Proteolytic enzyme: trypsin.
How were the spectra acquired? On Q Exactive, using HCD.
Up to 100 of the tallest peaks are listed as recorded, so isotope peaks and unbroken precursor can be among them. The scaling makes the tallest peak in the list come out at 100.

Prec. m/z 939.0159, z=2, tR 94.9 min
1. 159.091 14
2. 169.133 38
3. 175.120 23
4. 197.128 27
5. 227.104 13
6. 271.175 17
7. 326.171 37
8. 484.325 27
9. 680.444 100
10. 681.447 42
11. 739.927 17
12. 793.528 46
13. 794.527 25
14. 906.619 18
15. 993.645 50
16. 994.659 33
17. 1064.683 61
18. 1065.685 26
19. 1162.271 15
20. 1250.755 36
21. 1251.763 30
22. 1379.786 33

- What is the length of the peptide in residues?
  The peptide has 17 residues.

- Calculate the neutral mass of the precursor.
  1876.017 Da [(m/z − 1.00728) × 2].

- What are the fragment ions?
  159.091 immonium W, 169.133 internal PV-CO, 175.120 y1, 197.128 internal PV, 227.104 internal EP, 271.175 y2-NH3, 326.171 internal EPV, 484.325 y4, 680.444 y6, 681.447 y6 isotope, 739.927 y13++, 793.528 y7, 794.527 y7 isotope, 906.619 y8, 993.645 y9, 1064.683 y10, 1065.685 y10 isotope, 1250.755 y11, 1251.763 y11 isotope, 1379.786 y12

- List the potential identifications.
  GDEPVEWASLIPVPVIR, 99%

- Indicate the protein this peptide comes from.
  Multifunctional tryptophan biosynthesis protein (MMYC01_204301, A0A175W6V1), residues 636 to 652.

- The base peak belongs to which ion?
  The ion at m/z 680.444 is y6, corresponding to the last 6 residues (PVPVIR), charge 1+.

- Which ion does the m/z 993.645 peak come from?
  The identity of the m/z 993.645 peak is y9: the last 9 residues (SLIPVPVIR), charge 1+.

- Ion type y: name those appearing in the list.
  y1, y4, y6, y7, y8, y9, y10, y11, y12 and y13.